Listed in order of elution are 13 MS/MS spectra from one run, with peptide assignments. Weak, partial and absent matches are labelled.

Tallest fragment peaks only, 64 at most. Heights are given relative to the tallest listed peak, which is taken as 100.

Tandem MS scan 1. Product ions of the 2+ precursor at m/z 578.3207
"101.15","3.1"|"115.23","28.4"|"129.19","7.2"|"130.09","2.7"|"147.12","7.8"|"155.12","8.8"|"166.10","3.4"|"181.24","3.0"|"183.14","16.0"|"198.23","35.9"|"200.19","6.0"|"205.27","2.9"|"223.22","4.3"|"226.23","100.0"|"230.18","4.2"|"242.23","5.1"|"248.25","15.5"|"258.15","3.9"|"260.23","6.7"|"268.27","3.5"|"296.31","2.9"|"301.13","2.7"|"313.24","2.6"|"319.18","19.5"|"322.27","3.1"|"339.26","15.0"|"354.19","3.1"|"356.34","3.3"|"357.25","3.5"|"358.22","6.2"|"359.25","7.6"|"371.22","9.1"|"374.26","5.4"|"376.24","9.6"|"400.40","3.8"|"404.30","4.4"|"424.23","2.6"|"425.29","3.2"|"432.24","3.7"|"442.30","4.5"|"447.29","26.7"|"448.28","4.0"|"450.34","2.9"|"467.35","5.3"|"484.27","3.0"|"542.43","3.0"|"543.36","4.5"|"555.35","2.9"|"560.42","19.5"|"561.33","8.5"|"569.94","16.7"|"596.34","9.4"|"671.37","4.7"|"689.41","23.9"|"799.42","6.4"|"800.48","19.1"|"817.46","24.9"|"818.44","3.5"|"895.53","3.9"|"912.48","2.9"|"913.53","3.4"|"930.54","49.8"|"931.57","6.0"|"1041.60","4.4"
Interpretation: [Delta:H(2)C(2)]-AQLQEIAQTK 0.85; alternatively anything else 0.15
Intensity explained: 69%
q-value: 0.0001
Measured neutral mass: 1154.627 Da
Fragment matches:
m/z 147.12: y1
m/z 248.25: y2
m/z 376.24: y3
m/z 447.29: y4
m/z 560.42: y5
m/z 689.41: y6
m/z 817.46: y7
m/z 930.54: y8
m/z 226.23: b2
m/z 339.26: b3
m/z 467.35: b4
m/z 596.34: b5
m/z 129.19: y1-H2O
m/z 230.18: y2-H2O
m/z 358.22: y3-H2O
m/z 359.25: y3-NH3
m/z 542.43: y5-H2O
m/z 543.36: y5-NH3
m/z 671.37: y6-H2O
m/z 799.42: y7-H2O
m/z 800.48: y7-NH3
m/z 912.48: y8-H2O
m/z 913.53: y8-NH3
m/z 1041.60: y9-NH3
m/z 322.27: b3-NH3
m/z 450.34: b4-NH3
m/z 198.23: a2
m/z 448.28: y4+i
m/z 561.33: y5+i
m/z 818.44: y7+i
m/z 931.57: y8+i

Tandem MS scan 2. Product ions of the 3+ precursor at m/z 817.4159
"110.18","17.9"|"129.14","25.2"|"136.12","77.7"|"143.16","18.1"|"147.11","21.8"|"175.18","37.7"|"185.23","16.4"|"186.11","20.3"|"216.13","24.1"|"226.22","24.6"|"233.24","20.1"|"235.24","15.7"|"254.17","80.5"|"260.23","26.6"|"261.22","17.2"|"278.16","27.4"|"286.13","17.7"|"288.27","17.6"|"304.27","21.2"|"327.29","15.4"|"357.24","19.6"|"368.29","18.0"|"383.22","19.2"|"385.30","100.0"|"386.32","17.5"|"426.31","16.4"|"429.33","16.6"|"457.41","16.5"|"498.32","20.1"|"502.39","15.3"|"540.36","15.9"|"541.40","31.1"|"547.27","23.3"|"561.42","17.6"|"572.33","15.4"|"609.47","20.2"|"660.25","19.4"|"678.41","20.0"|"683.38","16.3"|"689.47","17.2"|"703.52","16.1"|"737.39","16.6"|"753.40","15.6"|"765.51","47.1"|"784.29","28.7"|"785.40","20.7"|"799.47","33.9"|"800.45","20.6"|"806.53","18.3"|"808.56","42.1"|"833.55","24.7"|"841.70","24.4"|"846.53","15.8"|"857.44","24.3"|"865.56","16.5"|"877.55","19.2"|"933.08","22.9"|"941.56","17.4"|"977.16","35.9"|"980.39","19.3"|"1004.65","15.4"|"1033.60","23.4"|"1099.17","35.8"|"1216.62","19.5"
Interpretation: [Delta:H(2)C(2)]-VQMLAQAAEEHPLHGGTGIAHTR 0.35; alternatively anything else 0.65
Measured neutral mass: 2449.226 Da
Fragment matches:
m/z 175.18: y1
m/z 1216.62: y12
m/z 806.53: y15^2
m/z 877.55: y17^2
m/z 941.56: y18^2
m/z 977.16: y19^2
m/z 1033.60: y20^2
m/z 1099.17: y21^2
m/z 254.17: b2
m/z 385.30: b3
m/z 498.32: b4
m/z 547.27: b15^3
m/z 737.39: y7-H2O
m/z 226.22: a2
m/z 357.24: a3
m/z 110.18: H immonium
m/z 386.32: b3+i

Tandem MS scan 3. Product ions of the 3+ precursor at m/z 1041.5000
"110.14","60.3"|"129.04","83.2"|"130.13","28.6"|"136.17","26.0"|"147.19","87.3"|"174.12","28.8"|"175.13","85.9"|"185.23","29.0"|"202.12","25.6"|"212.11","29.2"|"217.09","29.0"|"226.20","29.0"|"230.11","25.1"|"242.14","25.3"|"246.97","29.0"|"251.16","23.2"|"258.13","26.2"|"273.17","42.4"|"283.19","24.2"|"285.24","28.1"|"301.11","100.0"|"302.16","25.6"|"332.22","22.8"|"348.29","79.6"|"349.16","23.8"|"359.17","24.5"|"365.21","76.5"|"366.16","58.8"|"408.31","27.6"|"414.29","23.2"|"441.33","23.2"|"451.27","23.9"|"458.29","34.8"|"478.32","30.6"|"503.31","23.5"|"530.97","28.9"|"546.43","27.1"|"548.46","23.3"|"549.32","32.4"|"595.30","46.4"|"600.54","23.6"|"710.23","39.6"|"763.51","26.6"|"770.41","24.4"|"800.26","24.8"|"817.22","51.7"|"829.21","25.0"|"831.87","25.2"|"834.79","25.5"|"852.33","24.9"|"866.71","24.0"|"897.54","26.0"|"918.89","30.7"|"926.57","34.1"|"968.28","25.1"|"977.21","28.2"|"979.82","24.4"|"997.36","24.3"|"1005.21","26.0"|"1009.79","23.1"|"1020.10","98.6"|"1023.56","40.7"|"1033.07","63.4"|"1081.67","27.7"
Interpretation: HYM[Oxidation]FHTKPEDLTETERQEITAALW[Dioxidation]K 0.90
Elemental formula: C138H208N36O45S
Intensity explained: 31%
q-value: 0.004
Measured neutral mass: 3121.478 Da
Fragment matches:
m/z 147.19: y1
m/z 365.21: y2
m/z 478.32: y3
m/z 549.32: y4
m/z 546.43: y9^2
m/z 1033.07: y17^2
m/z 1081.67: y18^2
m/z 301.11: b2
m/z 595.30: b4
m/z 129.04: y1-H2O
m/z 283.19: b2-H2O
m/z 273.17: a2
m/z 110.14: H immonium
m/z 136.17: Y immonium

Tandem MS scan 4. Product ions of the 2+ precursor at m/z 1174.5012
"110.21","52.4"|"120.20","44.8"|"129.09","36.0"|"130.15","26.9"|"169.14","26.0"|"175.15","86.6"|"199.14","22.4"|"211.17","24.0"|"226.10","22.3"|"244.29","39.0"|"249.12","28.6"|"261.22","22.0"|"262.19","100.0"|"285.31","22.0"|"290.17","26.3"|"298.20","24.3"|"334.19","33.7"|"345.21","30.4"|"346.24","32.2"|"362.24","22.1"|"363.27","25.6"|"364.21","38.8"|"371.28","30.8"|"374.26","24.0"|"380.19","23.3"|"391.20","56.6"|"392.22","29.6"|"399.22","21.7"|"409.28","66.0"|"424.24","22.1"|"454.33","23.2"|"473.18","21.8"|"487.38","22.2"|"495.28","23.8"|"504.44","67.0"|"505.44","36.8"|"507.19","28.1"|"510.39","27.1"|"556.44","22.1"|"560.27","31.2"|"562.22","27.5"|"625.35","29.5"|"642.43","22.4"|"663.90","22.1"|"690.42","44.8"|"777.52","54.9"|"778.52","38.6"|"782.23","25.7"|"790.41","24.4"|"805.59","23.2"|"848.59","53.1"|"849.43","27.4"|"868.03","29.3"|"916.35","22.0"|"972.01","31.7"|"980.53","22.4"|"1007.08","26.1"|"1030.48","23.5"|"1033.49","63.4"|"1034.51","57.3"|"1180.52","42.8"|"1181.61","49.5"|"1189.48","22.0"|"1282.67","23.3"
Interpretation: FNM[Oxidation]TDYDYTFGQASWLTDR isolated at M+1 0.98
Elemental formula: C105H143N25O35S
Intensity explained: 38%
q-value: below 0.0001
Measured neutral mass: 2346.988 Da (M+1 peak)
Fragment matches:
m/z 175.15: y1
m/z 290.17: y2
m/z 391.20: y3
m/z 504.44: y4
m/z 690.42: y5
m/z 777.52: y6
m/z 848.59: y7
m/z 1033.49: y9
m/z 1180.52: y10
m/z 262.19: b2
m/z 409.28: b3
m/z 510.39: b4
m/z 625.35: b5
m/z 374.26: y3-NH3
m/z 487.38: y4-NH3
m/z 244.29: b2-H2O
m/z 849.43: y7+i

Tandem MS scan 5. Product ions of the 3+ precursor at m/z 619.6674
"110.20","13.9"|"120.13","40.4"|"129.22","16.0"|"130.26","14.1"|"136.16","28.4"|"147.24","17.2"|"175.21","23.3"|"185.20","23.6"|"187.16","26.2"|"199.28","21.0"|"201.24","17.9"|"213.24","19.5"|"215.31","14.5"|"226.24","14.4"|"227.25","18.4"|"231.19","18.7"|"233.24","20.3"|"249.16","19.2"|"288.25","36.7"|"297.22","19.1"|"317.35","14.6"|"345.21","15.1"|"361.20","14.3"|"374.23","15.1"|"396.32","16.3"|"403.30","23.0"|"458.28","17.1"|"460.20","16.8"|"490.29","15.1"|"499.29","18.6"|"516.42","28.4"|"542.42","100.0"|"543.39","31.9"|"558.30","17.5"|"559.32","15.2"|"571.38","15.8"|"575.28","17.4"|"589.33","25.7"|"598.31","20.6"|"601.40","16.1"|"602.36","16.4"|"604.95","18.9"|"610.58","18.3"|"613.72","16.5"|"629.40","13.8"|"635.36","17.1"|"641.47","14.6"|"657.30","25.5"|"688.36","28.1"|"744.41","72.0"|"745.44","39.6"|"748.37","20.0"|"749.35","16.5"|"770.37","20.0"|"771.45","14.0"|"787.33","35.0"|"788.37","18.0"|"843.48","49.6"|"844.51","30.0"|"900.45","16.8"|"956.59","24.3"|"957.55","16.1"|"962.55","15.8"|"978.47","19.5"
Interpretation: LDNDMVVLLVSDPQAVK isolated at M+1 0.99
Elemental formula: C81H138N20O27S
Intensity explained: 41%
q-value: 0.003
Measured neutral mass: 1855.980 Da (M+1 peak)
Fragment matches:
m/z 147.24: y1
m/z 317.35: y3
m/z 542.42: y5
m/z 657.30: y6
m/z 744.41: y7
m/z 843.48: y8
m/z 956.59: y9
m/z 458.28: b4
m/z 589.33: b5
m/z 688.36: b6
m/z 787.33: b7
m/z 900.45: b8
m/z 201.24: a2
m/z 770.37: b7-NH3 or b14^2
m/z 543.39: y5+i
m/z 745.44: y7+i
m/z 788.37: b7+i
m/z 844.51: y8+i
m/z 957.55: y9+i

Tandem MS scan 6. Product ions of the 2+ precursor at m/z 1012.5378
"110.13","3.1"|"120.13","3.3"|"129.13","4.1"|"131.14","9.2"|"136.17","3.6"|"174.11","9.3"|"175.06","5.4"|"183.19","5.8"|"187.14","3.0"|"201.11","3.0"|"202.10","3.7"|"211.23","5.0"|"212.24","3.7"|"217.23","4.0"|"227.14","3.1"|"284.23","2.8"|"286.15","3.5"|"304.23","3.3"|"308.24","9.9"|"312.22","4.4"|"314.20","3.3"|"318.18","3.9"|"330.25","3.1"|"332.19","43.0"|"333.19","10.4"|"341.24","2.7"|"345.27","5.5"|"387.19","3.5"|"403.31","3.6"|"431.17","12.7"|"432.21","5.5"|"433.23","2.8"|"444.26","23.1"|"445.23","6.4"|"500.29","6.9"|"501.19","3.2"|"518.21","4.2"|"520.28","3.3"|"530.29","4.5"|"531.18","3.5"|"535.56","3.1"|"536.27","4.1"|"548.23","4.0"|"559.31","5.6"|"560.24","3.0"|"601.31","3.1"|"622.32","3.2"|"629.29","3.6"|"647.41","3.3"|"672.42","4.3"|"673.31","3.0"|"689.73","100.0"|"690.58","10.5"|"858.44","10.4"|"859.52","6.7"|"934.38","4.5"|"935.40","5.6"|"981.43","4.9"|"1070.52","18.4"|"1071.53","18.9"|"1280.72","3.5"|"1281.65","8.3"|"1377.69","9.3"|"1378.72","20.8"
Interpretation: LW[Dioxidation]VSEPPLPDSVIDVGLR 0.90
Elemental formula: C92H146N22O29
Intensity explained: 55%
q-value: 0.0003
Measured neutral mass: 2023.061 Da
Fragment matches:
m/z 175.06: y1
m/z 345.27: y3
m/z 444.26: y4
m/z 559.31: y5
m/z 672.42: y6
m/z 858.44: y8
m/z 1070.52: y10
m/z 1280.72: y12
m/z 1377.69: y13
m/z 689.73: y13^2
m/z 332.19: b2
m/z 431.17: b3
m/z 518.21: b4
m/z 314.20: b2-H2O
m/z 500.29: b4-H2O
m/z 629.29: b5-H2O
m/z 304.23: a2
m/z 403.31: a3
m/z 445.23: y4+i
m/z 859.52: y8+i

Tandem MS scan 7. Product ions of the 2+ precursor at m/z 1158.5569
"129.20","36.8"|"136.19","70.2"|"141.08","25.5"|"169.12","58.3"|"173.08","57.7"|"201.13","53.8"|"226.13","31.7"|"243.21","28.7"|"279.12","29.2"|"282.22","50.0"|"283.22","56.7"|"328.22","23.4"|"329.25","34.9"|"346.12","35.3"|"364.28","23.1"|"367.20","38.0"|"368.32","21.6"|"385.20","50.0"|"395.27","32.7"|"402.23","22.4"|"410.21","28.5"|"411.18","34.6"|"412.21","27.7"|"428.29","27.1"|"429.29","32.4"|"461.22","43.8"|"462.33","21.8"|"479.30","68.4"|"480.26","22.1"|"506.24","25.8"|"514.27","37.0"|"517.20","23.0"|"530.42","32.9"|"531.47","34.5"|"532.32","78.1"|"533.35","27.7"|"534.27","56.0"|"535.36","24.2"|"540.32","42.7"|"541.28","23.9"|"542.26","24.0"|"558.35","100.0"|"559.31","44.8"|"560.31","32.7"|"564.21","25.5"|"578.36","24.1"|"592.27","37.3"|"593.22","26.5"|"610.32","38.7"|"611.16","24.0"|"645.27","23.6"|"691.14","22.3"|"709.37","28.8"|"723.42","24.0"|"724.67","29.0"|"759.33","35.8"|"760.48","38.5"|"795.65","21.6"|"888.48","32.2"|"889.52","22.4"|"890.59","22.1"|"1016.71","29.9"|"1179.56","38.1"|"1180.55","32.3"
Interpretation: SLYDMVDVNVYQENIFHTK isolated at M+1 0.99
Elemental formula: C104H155N25O33S
Intensity explained: 39%
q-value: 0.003
Measured neutral mass: 2315.099 Da (M+1 peak)
Fragment matches:
m/z 385.20: y3
m/z 532.32: y4
m/z 645.27: y5
m/z 759.33: y6
m/z 888.48: y7
m/z 1016.71: y8
m/z 1179.56: y9
m/z 201.13: b2
m/z 364.28: b3
m/z 479.30: b4
m/z 610.32: b5
m/z 709.37: b6
m/z 129.20: y1-H2O
m/z 346.12: b3-H2O
m/z 461.22: b4-H2O
m/z 592.27: b5-H2O
m/z 173.08: a2
m/z 136.19: Y immonium
m/z 480.26: b4+i
m/z 533.35: y4+i
m/z 889.52: y7+i
m/z 1180.55: y9+i

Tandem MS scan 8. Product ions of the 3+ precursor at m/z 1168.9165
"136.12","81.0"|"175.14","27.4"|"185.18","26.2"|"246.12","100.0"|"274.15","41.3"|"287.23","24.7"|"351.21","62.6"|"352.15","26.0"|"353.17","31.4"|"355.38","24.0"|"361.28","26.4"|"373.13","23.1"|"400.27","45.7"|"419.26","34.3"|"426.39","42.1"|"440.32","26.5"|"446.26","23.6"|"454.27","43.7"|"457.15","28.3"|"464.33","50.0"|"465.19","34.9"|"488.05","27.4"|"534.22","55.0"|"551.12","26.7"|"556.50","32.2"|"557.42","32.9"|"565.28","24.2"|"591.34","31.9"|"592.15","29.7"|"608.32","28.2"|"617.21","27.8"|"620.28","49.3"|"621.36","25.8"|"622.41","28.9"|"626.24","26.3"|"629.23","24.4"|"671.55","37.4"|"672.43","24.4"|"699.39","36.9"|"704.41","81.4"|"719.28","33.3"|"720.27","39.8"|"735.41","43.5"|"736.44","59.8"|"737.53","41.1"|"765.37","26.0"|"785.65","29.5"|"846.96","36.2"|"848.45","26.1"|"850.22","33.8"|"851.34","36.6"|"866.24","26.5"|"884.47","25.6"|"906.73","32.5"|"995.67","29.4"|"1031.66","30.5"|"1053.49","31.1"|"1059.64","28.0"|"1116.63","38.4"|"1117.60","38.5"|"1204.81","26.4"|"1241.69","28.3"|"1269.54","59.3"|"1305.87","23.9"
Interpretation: ALYC[Carbamidomethyl]TENNPPFDNGVLNAQLLQQAKPFVDAR isolated at M+1 0.90
Elemental formula: C155H239N43O48S
Intensity explained: 27%
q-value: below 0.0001
Measured neutral mass: 3503.728 Da (M+1 peak)
Fragment matches:
m/z 175.14: y1
m/z 246.12: y2
m/z 361.28: y3
m/z 704.41: y6
m/z 1031.66: y9
m/z 850.22: y15^2
m/z 906.73: y16^2
m/z 1269.54: y23^2
m/z 185.18: b2
m/z 1116.63: b20^2
m/z 720.27: b6-H2O
m/z 846.96: b15^2 or y23^3
m/z 136.12: Y immonium

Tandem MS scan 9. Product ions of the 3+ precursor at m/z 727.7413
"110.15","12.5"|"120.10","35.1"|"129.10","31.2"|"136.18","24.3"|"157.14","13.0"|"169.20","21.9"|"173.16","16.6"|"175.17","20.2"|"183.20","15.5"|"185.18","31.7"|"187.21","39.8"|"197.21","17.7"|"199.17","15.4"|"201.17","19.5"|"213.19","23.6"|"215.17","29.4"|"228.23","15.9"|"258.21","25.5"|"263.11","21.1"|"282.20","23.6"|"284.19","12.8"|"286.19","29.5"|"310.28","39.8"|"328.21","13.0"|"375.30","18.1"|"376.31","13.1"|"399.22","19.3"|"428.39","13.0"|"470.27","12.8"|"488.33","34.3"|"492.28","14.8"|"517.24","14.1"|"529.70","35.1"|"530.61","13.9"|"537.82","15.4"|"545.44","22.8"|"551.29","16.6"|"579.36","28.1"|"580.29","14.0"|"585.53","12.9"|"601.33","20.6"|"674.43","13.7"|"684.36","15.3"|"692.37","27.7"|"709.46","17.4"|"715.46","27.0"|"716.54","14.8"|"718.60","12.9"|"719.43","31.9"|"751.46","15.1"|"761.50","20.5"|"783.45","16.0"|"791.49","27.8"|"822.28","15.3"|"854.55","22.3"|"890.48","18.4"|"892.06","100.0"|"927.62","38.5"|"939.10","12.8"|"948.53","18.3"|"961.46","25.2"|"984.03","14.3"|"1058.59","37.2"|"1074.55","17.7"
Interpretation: LTIAPALLK[Carbamidomethyl]ELAESEGAIER 0.50; alternatively LTIAPALLK[Carbamidomethyl]ELAESEGALER 0.20; alternatively anything else 0.30
Measured neutral mass: 2180.202 Da
Fragment matches, assuming the first:
m/z 175.17: y1
m/z 488.33: y4
m/z 674.43: y6
m/z 761.50: y7
m/z 890.48: y8
m/z 961.46: y9
m/z 1074.55: y10
m/z 537.82: y10^2
m/z 751.46: y13^2
m/z 892.06: y16^2
m/z 927.62: y17^2
m/z 984.03: y18^2
m/z 215.17: b2
m/z 328.21: b3
m/z 157.14: y1-H2O
m/z 286.19: y2-H2O
m/z 470.27: y4-H2O
m/z 197.21: b2-H2O
m/z 310.28: b3-H2O
m/z 187.21: a2
m/z 399.22: b4 or y3-H2O
m/z 545.44: y5 or b10-H2O^2

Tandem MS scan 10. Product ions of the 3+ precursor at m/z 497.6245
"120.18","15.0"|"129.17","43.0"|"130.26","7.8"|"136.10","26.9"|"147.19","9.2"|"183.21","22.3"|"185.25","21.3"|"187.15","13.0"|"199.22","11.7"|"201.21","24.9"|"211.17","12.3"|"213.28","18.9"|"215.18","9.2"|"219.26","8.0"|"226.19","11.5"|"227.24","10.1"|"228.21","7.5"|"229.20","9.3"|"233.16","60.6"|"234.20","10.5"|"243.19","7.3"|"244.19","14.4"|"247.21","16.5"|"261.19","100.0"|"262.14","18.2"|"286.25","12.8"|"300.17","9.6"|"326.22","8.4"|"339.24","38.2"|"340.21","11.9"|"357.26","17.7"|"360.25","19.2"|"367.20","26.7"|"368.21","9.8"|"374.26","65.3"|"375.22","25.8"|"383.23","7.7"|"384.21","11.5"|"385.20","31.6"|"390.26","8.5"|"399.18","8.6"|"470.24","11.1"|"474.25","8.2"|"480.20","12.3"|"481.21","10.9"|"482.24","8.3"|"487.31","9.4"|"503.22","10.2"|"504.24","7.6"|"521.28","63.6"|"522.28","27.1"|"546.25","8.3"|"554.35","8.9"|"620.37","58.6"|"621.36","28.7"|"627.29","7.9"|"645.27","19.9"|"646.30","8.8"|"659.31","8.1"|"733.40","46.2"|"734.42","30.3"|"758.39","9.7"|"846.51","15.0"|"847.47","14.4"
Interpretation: Q[Deamidated]VGVPYIIVFLNK 0.98
Elemental formula: C73H115N15O18
Intensity explained: 49%
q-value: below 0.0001
Measured neutral mass: 1489.852 Da
Fragment matches:
m/z 147.19: y1
m/z 261.19: y2
m/z 374.26: y3
m/z 521.28: y4
m/z 620.37: y5
m/z 733.40: y6
m/z 846.51: y7
m/z 229.20: b2
m/z 385.20: b4
m/z 645.27: b6
m/z 758.39: b7
m/z 129.17: y1-H2O
m/z 243.19: y2-H2O
m/z 627.29: b6-H2O
m/z 367.20: y6^2 or b4-H2O
m/z 120.18: F immonium
m/z 136.10: Y immonium
m/z 522.28: y4+i
m/z 621.36: y5+i
m/z 646.30: b6+i

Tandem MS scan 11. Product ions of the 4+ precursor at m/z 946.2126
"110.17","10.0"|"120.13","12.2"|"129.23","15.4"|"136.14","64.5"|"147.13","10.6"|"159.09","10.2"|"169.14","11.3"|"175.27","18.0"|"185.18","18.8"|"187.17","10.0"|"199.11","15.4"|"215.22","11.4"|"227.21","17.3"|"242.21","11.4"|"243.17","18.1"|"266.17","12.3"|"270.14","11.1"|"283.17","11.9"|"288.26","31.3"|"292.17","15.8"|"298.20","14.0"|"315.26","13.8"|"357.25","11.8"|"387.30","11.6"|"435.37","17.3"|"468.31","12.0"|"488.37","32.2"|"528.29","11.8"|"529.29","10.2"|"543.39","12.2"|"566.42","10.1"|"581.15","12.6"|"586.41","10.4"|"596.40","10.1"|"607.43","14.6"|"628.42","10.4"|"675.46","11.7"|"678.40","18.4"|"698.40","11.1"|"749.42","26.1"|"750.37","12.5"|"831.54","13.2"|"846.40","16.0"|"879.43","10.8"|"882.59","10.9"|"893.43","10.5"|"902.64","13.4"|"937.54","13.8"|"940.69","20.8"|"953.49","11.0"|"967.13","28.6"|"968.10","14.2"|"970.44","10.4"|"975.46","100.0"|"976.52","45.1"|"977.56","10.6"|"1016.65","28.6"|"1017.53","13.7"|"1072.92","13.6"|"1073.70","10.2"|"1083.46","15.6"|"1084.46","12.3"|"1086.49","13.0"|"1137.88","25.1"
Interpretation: VGDTIHW[Dioxidation]ELPGGASTHLEVLELEYQPEAAGDFLR 0.35; alternatively anything else 0.65
Measured neutral mass: 3780.821 Da
Fragment matches:
m/z 175.27: y1
m/z 288.26: y2
m/z 435.37: y3
m/z 607.43: y5
m/z 678.40: y6
m/z 749.42: y7
m/z 975.46: y9
m/z 488.37: y9^2
m/z 970.44: b8
m/z 1083.46: b9
m/z 902.64: b17^2
m/z 967.13: b18^2
m/z 1016.65: b19^2
m/z 1137.88: b21^2
m/z 270.14: y2-H2O
m/z 468.31: b5-H2O
m/z 129.23: a2
m/z 110.17: H immonium
m/z 120.13: F immonium
m/z 136.14: Y immonium
m/z 750.37: y7+i
m/z 976.52: y9+i
m/z 1084.46: b9+i

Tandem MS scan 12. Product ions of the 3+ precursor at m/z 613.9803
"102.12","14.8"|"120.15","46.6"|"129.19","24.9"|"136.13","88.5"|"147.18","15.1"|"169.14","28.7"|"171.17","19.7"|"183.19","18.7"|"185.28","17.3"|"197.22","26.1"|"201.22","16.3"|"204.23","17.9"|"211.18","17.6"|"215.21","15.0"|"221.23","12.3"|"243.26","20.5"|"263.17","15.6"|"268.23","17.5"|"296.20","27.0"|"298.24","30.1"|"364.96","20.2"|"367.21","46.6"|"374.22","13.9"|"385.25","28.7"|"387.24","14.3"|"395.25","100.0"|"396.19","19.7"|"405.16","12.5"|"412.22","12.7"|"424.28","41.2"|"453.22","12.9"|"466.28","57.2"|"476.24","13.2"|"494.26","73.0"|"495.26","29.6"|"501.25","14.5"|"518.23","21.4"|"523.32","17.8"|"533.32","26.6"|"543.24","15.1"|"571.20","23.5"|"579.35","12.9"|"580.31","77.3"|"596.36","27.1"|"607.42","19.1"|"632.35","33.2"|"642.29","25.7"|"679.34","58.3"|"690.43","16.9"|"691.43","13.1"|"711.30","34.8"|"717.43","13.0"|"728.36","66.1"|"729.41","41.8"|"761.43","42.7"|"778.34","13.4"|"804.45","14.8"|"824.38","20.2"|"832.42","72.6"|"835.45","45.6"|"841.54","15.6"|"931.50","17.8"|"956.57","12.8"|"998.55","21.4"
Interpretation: [Acetyl]-LNDWASIYGVVGVGYGK 0.60; alternatively [Acetyl]-INDWASIYGVVGVGYGK 0.25; alternatively anything else 0.15
Measured neutral mass: 1838.919 Da
Fragment matches, assuming the first:
m/z 147.18: y1
m/z 204.23: y2
m/z 367.21: y3
m/z 424.28: y4
m/z 523.32: y5
m/z 580.31: y6
m/z 679.34: y7
m/z 778.34: y8
m/z 835.45: y9
m/z 998.55: y10
m/z 728.36: y14^2
m/z 385.25: b3
m/z 571.20: b4
m/z 642.29: b5
m/z 711.30: b6-H2O
m/z 824.38: b7-H2O
m/z 494.26: b8-H2O^2
m/z 543.24: a4
m/z 136.13: Y immonium

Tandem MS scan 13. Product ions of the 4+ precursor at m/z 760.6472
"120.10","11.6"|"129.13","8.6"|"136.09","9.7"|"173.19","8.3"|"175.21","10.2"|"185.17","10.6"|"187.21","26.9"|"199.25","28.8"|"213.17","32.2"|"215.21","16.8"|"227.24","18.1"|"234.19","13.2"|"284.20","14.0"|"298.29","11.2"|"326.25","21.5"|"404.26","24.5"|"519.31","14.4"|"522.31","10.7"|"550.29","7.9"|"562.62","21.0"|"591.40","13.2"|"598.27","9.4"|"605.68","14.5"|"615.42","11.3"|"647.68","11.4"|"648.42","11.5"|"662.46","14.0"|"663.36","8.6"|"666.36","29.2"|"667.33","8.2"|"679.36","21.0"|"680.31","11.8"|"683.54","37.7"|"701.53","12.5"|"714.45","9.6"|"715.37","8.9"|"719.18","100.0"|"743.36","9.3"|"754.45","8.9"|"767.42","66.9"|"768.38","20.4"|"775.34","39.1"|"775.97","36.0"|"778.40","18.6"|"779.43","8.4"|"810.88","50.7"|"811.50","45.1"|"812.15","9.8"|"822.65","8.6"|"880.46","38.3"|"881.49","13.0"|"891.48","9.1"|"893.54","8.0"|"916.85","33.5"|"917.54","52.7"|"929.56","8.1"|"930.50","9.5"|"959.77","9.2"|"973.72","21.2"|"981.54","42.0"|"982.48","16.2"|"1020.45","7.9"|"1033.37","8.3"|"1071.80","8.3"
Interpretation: ILYDDAEHHSIAALAPDLLTITFN[Deamidated]GLSK 0.98
Elemental formula: C138H215N33O44
Intensity explained: 53%
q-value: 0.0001
Measured neutral mass: 3038.560 Da
Fragment matches:
m/z 234.19: y2
m/z 404.26: y4
m/z 519.31: y5
m/z 666.36: y6
m/z 767.42: y7
m/z 880.46: y8
m/z 981.54: y9
m/z 227.24: b2
m/z 591.40: b10^2
m/z 683.54: b12^2
m/z 719.18: b13^2
m/z 775.34: b14^2
m/z 810.88: b15^2
m/z 916.85: b17^2
m/z 129.13: y1-H2O
m/z 1071.80: b20-H2O^2
m/z 199.25: a2
m/z 973.72: y19^2 or b18^2
m/z 120.10: F immonium
m/z 136.09: Y immonium
m/z 667.33: y6+i
m/z 768.38: y7+i
m/z 881.49: y8+i
m/z 982.48: y9+i

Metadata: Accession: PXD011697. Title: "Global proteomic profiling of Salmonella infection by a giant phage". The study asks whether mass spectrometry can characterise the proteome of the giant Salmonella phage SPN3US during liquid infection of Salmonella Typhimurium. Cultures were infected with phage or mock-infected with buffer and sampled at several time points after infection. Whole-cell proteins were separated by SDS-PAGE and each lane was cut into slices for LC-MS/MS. Digestion protease: trypsin. Instrument used: Orbitrap Fusion Lumos. Fragment tolerance: 0.5 m/z.